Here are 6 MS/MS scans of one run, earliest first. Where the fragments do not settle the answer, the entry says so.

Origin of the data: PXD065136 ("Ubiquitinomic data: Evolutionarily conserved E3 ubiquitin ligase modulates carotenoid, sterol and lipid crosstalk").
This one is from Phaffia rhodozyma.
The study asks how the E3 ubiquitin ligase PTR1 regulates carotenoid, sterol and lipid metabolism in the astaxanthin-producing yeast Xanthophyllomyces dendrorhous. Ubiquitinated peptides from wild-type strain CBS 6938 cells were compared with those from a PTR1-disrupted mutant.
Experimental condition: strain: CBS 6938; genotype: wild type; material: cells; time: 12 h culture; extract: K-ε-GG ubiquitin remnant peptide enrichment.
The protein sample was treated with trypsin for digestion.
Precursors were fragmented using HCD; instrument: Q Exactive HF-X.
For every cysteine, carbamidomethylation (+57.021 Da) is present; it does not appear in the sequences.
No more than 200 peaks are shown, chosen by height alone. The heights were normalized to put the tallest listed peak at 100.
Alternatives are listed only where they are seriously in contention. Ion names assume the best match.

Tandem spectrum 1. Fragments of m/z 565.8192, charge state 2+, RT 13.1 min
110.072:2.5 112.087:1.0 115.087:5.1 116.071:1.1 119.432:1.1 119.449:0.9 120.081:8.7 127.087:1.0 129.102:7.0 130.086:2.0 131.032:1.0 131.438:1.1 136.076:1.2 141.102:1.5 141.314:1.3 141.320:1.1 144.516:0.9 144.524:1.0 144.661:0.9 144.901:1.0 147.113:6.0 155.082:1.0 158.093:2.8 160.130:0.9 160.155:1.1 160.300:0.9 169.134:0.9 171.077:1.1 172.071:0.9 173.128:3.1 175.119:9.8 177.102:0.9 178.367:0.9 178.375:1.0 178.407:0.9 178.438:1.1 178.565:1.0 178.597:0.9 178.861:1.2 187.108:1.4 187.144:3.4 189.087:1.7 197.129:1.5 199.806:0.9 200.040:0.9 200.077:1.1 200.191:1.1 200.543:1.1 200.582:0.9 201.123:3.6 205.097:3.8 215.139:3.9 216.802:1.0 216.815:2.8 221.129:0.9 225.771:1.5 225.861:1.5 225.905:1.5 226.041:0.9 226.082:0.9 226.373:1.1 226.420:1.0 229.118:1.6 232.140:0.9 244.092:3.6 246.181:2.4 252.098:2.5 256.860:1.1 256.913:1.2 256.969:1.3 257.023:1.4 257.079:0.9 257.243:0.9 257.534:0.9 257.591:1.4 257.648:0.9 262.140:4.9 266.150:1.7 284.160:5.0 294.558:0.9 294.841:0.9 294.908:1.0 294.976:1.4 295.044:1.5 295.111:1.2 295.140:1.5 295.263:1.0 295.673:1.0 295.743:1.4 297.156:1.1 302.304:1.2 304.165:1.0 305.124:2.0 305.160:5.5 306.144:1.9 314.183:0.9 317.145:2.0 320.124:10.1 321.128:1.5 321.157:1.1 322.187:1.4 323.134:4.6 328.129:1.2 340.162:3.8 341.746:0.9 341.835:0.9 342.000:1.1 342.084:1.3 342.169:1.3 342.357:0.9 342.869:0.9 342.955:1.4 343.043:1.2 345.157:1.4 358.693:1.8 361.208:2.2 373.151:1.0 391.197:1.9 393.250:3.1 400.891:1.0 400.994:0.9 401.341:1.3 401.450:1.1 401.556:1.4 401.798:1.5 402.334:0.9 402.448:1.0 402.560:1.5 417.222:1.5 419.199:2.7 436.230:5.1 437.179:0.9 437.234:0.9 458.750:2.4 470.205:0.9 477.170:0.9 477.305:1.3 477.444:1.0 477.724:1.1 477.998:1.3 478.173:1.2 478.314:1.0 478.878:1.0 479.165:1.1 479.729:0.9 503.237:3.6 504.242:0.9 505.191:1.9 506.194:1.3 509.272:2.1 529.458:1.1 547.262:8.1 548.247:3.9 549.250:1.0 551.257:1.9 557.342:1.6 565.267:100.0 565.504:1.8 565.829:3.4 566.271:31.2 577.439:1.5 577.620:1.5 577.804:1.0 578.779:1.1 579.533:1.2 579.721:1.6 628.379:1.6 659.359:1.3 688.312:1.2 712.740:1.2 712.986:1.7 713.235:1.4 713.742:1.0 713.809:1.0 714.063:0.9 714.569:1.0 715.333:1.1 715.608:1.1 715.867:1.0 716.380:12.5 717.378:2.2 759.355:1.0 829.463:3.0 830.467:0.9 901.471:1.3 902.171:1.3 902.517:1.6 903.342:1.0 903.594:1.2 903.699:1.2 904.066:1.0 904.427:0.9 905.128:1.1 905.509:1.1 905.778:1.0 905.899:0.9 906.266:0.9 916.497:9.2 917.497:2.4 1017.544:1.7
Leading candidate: none found

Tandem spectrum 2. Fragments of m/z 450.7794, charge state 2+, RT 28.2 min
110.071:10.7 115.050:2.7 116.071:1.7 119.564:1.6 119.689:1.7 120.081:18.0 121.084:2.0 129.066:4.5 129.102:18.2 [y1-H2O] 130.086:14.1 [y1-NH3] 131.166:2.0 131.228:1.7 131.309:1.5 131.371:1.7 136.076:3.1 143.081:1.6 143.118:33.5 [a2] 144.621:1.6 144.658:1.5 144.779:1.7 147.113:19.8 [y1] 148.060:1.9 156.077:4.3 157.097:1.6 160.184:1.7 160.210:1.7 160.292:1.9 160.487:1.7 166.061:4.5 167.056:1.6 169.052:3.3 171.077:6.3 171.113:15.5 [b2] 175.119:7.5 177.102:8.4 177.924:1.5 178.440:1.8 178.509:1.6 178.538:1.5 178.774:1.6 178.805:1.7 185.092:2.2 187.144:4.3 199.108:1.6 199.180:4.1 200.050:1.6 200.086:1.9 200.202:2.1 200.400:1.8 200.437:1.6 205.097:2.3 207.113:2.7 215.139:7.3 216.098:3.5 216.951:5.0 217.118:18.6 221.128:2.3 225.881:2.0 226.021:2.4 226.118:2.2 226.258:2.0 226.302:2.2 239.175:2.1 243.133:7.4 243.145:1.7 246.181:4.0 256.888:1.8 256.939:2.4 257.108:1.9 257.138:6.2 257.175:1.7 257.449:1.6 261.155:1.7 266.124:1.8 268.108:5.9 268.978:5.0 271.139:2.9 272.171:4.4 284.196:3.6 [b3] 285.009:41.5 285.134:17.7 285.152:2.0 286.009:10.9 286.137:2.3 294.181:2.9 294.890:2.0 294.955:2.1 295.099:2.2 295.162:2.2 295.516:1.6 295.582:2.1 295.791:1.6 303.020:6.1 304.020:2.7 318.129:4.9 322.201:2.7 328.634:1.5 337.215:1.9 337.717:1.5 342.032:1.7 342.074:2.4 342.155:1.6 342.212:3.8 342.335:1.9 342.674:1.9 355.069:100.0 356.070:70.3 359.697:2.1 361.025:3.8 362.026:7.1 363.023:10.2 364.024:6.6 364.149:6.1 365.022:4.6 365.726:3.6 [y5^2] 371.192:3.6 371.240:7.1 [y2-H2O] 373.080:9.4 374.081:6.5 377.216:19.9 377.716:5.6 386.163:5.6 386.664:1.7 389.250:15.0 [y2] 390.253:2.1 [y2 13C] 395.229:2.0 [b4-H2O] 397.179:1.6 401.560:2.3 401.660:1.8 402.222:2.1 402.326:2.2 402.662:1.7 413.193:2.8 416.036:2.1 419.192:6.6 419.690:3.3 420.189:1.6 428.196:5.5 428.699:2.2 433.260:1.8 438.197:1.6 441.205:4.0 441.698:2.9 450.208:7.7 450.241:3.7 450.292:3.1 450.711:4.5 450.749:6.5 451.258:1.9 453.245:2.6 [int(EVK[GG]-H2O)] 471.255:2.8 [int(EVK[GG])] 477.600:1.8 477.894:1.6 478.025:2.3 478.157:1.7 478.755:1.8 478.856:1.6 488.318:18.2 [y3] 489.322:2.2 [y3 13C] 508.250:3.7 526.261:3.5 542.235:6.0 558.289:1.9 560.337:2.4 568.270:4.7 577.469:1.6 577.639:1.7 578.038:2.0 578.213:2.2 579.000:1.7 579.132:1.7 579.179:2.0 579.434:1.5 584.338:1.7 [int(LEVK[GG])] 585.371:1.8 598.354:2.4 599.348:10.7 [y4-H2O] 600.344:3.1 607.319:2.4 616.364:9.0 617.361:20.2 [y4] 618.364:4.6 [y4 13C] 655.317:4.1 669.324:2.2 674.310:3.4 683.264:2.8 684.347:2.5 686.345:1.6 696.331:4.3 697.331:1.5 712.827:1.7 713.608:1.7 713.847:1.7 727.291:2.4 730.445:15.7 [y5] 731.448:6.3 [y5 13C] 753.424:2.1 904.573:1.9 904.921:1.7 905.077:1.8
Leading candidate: GLLEVK[GG]K
Chance of being right: 80%

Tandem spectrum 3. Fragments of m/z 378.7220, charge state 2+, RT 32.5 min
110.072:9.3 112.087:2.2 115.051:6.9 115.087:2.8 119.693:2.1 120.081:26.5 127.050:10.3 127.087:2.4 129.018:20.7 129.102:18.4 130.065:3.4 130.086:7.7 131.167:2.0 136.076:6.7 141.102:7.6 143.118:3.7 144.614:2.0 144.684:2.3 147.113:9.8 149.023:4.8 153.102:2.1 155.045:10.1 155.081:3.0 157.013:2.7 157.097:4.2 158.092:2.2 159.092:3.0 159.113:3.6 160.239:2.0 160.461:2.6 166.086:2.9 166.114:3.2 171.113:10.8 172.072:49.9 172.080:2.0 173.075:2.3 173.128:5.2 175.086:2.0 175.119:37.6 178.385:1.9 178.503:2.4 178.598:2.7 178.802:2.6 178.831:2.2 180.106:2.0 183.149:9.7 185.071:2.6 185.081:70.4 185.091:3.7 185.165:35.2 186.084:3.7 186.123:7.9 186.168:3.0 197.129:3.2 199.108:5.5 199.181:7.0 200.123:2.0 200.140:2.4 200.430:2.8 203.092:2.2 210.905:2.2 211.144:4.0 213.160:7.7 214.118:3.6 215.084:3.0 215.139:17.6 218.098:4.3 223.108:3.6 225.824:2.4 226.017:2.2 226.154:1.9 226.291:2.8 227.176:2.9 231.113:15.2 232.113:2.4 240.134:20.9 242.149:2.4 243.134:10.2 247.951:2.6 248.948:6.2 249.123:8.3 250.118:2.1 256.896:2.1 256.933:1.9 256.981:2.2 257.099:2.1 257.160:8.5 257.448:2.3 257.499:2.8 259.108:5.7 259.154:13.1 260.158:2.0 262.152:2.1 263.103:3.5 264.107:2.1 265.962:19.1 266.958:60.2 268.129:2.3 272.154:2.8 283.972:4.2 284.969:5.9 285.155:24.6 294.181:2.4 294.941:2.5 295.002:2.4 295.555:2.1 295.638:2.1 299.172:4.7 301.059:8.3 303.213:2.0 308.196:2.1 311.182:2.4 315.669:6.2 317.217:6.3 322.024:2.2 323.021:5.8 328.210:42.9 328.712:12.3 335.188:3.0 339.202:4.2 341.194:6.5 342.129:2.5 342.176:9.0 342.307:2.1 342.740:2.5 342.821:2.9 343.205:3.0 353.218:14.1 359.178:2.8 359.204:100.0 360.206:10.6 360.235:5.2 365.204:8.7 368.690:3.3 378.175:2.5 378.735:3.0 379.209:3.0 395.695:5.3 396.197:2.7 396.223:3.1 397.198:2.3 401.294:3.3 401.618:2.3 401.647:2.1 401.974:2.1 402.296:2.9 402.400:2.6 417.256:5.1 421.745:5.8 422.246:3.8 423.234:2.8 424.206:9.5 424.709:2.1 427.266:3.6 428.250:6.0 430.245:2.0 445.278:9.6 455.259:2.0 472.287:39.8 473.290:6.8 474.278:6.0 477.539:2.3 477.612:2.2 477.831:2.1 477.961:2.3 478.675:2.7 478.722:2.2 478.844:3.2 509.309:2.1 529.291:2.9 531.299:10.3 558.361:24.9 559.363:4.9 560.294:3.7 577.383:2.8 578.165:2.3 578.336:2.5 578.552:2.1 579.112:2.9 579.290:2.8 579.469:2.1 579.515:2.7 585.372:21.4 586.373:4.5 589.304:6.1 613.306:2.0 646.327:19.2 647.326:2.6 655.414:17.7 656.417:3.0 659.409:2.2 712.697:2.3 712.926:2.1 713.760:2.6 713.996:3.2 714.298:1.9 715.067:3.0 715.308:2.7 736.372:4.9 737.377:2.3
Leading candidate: not identified

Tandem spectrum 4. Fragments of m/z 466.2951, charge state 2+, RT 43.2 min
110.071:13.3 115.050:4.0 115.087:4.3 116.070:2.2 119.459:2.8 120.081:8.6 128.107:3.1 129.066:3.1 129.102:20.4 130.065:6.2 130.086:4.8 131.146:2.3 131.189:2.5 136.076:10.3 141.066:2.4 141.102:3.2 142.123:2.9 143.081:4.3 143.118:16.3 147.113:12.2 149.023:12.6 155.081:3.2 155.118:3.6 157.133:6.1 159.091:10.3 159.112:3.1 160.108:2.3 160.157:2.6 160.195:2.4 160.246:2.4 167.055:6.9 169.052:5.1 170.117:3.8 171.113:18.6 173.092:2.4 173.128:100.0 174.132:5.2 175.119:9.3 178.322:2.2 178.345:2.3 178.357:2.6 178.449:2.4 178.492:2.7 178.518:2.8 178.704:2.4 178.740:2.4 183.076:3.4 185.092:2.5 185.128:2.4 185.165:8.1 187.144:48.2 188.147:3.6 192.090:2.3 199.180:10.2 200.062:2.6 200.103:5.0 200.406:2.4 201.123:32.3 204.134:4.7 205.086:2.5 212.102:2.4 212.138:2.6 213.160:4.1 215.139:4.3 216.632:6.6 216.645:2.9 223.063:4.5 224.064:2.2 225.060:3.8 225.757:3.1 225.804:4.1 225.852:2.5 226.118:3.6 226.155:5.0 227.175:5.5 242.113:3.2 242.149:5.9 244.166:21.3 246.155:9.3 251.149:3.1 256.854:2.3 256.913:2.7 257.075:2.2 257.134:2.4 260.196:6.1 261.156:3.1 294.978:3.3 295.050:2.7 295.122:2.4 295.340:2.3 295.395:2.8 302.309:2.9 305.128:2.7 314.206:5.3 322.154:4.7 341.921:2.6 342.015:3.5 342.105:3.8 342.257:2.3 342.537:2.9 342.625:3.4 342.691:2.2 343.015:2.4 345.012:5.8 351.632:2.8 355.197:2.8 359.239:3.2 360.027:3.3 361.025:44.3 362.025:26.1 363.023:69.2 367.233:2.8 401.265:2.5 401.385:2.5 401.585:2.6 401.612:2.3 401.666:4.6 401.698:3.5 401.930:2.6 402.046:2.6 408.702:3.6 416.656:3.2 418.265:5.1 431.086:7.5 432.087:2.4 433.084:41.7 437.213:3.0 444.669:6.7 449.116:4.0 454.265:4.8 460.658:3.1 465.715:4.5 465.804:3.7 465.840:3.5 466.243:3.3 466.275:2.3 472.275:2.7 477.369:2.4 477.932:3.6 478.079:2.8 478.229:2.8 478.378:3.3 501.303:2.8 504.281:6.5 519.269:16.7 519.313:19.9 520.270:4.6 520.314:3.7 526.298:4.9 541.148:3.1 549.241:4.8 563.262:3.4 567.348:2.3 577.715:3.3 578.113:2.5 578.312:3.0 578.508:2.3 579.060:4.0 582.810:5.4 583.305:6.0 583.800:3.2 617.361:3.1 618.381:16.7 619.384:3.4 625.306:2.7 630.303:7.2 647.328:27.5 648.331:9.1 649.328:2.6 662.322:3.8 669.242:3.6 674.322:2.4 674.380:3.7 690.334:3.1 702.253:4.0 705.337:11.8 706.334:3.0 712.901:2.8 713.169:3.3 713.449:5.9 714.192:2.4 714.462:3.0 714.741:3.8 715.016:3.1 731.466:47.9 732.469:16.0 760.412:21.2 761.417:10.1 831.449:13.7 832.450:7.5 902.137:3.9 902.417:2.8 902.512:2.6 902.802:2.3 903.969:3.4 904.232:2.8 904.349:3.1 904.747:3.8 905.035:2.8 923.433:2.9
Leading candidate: unidentified
Seems to contain ions of: VAIQCLAR (2+, m/z 465.76): b2 171.113, y1 175.119, y2 246.155, y3 359.239, y4 519.269, y5 647.328, y6 760.412, y7 831.449

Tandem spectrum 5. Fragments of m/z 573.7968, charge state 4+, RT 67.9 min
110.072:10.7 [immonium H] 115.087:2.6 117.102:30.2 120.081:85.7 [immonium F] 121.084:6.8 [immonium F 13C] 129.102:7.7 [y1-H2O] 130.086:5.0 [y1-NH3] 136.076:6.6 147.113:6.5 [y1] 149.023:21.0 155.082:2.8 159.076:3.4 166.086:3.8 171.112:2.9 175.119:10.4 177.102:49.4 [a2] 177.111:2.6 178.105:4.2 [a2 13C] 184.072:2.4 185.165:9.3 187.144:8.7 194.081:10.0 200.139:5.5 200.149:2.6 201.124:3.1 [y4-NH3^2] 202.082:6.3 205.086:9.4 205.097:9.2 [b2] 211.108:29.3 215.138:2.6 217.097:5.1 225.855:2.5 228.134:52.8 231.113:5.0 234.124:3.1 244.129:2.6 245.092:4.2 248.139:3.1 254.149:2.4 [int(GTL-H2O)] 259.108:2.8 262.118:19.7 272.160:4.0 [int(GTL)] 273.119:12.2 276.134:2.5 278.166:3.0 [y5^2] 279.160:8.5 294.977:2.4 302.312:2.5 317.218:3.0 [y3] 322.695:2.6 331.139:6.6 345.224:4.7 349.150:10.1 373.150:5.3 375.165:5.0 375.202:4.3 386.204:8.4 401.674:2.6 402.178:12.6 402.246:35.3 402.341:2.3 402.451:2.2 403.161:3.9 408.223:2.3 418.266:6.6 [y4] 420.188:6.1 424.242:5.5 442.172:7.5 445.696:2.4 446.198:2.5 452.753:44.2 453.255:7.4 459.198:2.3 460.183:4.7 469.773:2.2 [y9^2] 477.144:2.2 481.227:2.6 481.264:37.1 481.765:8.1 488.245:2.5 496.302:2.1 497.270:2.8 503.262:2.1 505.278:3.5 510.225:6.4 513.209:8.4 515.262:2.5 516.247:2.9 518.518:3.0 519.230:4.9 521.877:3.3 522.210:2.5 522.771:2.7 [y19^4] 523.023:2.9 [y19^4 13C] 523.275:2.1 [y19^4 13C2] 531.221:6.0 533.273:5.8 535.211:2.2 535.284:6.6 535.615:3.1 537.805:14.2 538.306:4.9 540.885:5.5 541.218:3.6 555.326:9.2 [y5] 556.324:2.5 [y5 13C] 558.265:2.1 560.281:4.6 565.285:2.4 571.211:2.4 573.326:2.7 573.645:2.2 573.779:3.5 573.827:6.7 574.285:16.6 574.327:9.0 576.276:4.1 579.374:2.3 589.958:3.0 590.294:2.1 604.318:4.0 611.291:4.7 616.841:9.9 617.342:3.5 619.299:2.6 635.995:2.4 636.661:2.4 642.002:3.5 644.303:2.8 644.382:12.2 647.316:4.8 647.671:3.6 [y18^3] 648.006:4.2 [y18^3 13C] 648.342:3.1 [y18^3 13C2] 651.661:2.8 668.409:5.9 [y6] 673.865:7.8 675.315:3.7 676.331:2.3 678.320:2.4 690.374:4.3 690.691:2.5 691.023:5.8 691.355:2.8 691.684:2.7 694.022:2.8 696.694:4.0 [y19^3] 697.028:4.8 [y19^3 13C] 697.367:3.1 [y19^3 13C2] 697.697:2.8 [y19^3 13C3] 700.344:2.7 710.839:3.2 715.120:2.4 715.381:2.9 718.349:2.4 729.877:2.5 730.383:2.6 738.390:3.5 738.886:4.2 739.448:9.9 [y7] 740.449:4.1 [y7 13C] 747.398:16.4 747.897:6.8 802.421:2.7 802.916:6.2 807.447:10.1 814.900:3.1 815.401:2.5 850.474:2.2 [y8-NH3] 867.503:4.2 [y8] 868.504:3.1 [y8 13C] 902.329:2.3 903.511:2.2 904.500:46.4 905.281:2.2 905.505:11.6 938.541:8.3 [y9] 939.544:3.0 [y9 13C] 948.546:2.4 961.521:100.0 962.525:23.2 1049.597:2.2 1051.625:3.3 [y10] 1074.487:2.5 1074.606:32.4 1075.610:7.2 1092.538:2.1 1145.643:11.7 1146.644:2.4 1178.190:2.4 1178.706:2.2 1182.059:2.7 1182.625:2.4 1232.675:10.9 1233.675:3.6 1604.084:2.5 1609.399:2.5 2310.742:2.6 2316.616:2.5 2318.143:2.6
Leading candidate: GFFNQNHTHGTLAQALHTGIK
Chance of being right: 99%
PTMs: none
Formula: C102H154N32O29
Mass error: +0.9 ppm
Matched intensity: 20%
Cleavages seen: 11 of 20
Taxon: Phaffia rhodozyma
Residues the ladder does not order: G1-F2, N4-T11, G19-I20

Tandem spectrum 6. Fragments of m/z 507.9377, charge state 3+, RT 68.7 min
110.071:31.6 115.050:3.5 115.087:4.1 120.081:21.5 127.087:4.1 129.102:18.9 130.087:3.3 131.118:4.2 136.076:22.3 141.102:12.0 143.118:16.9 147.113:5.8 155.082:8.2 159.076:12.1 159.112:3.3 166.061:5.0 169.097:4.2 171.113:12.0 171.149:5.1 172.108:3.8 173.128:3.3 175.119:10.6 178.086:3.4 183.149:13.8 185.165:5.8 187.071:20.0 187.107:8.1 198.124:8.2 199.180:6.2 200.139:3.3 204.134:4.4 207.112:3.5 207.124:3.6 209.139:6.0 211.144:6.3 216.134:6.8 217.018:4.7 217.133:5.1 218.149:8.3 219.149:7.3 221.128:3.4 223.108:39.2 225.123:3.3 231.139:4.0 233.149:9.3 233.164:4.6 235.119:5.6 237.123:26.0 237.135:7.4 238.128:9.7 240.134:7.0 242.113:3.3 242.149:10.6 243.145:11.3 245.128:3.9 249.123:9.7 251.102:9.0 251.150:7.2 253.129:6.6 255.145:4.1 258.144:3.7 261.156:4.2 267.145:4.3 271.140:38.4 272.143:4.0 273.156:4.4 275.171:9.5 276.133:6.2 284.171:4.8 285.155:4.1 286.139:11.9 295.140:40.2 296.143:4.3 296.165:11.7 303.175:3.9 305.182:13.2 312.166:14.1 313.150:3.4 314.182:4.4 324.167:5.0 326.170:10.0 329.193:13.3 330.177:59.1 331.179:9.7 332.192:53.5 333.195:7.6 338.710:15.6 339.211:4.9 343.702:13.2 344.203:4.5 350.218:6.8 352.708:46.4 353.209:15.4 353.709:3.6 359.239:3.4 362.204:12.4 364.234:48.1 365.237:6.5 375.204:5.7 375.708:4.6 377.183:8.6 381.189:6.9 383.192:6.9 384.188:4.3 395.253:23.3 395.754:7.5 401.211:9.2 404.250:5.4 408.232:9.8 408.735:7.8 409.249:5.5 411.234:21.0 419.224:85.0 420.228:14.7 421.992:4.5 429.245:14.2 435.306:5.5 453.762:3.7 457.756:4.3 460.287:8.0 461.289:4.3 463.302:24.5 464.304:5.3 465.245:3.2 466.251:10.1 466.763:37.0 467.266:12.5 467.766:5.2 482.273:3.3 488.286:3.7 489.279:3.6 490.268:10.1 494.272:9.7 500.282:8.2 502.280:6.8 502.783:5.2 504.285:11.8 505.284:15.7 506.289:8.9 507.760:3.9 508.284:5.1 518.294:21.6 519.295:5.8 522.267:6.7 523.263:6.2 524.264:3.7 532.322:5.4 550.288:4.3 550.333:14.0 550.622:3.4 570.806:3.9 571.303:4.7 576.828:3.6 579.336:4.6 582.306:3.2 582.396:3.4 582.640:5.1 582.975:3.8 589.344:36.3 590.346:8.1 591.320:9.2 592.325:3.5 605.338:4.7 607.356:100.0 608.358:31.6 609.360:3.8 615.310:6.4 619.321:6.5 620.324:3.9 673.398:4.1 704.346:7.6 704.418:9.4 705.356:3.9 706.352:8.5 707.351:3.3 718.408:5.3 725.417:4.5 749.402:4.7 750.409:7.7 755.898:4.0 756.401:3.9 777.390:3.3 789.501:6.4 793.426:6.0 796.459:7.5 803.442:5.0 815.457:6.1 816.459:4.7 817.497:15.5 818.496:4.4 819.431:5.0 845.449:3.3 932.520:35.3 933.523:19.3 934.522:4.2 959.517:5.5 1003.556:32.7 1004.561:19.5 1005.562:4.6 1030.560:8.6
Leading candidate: not identified